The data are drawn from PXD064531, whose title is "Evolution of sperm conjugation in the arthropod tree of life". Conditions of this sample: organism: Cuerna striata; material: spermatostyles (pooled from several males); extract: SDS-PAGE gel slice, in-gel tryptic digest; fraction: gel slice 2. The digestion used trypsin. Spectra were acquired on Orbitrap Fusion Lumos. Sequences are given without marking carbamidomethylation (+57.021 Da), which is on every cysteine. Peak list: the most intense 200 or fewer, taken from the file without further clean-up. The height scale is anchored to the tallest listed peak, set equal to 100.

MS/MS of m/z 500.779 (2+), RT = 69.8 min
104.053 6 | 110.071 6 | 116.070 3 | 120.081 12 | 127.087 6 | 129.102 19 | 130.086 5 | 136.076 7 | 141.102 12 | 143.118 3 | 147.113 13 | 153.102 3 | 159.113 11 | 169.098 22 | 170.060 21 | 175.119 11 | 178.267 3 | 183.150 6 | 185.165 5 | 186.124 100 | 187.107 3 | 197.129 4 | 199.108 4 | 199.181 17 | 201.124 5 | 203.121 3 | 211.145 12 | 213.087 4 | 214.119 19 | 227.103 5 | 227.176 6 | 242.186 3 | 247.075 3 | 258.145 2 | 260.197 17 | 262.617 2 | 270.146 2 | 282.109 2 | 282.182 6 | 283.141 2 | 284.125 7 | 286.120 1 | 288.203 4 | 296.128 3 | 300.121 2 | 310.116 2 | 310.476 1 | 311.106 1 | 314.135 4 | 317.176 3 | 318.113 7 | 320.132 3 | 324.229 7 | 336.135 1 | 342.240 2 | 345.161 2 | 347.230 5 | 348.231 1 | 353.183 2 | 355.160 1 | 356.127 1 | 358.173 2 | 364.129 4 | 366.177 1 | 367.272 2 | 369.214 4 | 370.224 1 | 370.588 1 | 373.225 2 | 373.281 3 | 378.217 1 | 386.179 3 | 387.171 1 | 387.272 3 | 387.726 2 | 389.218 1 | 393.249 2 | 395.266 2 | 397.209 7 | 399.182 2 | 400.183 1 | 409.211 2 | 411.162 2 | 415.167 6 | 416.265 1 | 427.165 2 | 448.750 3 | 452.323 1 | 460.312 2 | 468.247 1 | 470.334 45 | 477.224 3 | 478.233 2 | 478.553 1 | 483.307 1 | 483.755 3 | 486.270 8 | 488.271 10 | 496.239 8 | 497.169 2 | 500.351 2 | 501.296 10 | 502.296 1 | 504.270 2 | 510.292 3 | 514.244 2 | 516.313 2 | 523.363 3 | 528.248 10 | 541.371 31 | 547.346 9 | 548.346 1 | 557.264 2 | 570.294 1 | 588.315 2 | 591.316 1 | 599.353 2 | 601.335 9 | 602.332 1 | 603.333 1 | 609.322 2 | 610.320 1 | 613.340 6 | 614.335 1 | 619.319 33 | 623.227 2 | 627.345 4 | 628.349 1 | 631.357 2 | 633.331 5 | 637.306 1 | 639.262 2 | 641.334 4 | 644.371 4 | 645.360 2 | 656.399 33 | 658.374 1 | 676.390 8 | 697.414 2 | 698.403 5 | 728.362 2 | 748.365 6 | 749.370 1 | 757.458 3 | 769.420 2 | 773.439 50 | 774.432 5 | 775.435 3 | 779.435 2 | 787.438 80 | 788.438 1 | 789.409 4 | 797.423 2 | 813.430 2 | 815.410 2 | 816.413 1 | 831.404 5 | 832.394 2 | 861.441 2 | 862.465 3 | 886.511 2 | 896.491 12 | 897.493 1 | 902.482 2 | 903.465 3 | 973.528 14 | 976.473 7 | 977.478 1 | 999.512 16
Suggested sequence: NVMDAPLLK - confident
Modified residues: none
Molecular formula: C44H77N11O13S
Theoretical neutral mass: 999.5423 Da
Marked peaks: 104.053 imm. M; 129.102 y1-H2O; 130.086 y1-NH3; 147.113 y1; 186.124 a2; 214.119 b2; 242.186 y2-H2O; 260.197 y2; 282.182 internal-APL; 284.125 internal-DAP; 318.113 internal-MDA; 345.161 b3; 373.281 y3; 395.266 internal-APLL; 397.209 internal-DAPL; 415.167 internal-MDAP; 452.323 y4-H2O; 470.334 y4; 541.371 y5; 656.399 y6; 787.438 y7; 788.438 y7 isotope; 886.511 y8
Another precursor seems to contribute: ILPESISLK/2 at m/z 500.31, with 227.176 b2; 324.229 b3; 347.230 y3; 460.312 y4; 547.346 y5; 676.390 y6; 773.439 y7